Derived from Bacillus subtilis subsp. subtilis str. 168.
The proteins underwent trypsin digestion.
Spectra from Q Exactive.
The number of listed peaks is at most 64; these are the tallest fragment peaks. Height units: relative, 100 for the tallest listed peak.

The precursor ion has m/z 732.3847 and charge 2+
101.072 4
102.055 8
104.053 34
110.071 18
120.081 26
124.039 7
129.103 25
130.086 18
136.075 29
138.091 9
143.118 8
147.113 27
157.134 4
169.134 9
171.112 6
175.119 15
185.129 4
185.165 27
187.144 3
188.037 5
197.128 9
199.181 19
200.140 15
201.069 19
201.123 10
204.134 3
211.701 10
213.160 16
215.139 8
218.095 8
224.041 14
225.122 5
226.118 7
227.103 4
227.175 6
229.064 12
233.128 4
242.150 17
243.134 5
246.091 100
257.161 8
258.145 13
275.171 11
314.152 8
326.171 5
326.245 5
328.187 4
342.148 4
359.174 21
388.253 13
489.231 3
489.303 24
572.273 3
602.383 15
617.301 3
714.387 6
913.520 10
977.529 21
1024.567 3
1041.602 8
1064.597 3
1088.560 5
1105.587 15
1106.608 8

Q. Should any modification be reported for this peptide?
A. Yes. Modification list: oxidation on M6.

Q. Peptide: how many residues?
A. Length: 12 residues.

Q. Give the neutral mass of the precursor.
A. Result 1462.755 Da; calc: (m/z − 1.00728) × 2.

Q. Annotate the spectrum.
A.
* 147.113 = y1 +K
* 275.171 = y2 +Q
* 388.253 = y3 +L
* 489.303 = y4 +T
* 602.383 = y5 +L
* 977.529 = y8 +DM[Oxidation]I
* 1105.587 = y9 +Q
* 246.091 = b2 +MN
* 359.174 = b3 +I
* 129.103 = y1-H2O
* 130.086 = y1-NH3
* 257.161 = y2-H2O
* 258.145 = y2-NH3
* 1088.560 = y9-NH3
* 229.064 = b2-NH3
* 342.148 = b3-NH3
* 218.095 = a2
* 187.144 = LT-CO internal
* 197.128 = LT-H2O internal
* 199.181 = IL-CO internal
* 215.139 = LT internal
* 227.175 = IL internal
* 242.150 = IQ internal
* 101.072 = immonium Q
* 104.053 = immonium M

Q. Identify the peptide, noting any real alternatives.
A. MNIQDM[Oxidation]ILTLQK
P(correct): 0.99